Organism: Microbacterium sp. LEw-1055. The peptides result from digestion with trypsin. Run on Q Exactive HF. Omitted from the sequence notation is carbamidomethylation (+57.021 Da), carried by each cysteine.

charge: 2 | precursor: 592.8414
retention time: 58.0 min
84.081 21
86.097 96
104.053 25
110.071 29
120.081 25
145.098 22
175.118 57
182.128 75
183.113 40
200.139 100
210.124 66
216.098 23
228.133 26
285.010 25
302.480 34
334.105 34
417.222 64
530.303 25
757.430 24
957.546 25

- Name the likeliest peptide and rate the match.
  QVVTNLLGNAR (99%)

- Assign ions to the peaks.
  175.118  y1
417.222  y4
530.303  y5
757.430  y7
957.546  y9
228.133  b2
210.124  b2-H2O
200.139  a2
216.098  int(TN)
86.097  L/I immonium

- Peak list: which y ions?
  y1, y4, y5, y7 and y9.

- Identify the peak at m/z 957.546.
  The m/z 957.546 peak is y9, meaning the last 9 residues (VTNLLGNAR), charge 1+.

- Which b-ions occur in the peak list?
  b2.